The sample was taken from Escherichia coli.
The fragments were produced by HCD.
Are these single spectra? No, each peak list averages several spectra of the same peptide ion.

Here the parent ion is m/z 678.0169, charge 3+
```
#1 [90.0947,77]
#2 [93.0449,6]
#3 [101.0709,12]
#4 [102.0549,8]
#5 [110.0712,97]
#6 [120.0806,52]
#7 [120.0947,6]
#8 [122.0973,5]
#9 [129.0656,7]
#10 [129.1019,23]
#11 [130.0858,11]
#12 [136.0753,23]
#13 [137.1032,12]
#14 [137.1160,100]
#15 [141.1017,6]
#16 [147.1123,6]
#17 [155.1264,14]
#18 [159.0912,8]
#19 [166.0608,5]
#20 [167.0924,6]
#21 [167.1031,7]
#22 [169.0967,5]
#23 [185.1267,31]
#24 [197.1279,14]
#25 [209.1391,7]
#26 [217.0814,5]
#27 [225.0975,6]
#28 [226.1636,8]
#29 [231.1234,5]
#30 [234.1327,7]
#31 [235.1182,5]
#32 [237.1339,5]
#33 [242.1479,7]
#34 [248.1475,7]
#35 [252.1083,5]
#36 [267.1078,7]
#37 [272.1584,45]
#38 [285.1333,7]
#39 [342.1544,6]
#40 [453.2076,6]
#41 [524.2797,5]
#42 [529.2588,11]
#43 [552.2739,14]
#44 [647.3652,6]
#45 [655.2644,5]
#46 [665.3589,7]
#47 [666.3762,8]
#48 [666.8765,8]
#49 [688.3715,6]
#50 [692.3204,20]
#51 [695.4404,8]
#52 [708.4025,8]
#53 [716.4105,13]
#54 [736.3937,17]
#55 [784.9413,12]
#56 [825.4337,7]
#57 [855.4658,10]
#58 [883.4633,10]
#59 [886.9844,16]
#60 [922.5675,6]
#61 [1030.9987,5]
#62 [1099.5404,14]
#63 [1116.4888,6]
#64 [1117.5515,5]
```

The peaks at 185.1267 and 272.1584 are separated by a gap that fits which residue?
The peaks are 87.0317 apart, matching serine (S) with residue mass 87.0320.

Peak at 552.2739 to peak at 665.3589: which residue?
It works out to 113.0850, which fits leucine or isoleucine (L/I) (residue mass 113.0841).

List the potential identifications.
R(+10)QQEIAFTDKLYAADSR(+10) (confidence 0.99)

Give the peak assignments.
185.1267 y1, 272.1584 y2, 529.2588 y5, 692.3204 y6, 552.2739 b4, 665.3589 b5, 736.3937 b6, 883.4633 b7, 1099.5404 b9, 524.2797 a4, 708.4025 a6, 855.4658 a7, 101.0709 imm(Q), 102.0549 imm(E), 120.0806 imm(F), 136.0753 imm(Y)

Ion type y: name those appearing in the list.
y1, y2, y5 and y6.

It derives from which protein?
Histidine-binding periplasmic protein (hisJ, P0AEU0), residues 99 to 115.

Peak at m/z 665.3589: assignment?
Peak at m/z 665.3589, assigned b5: the first 5 residues (RQQEI), charge 1+.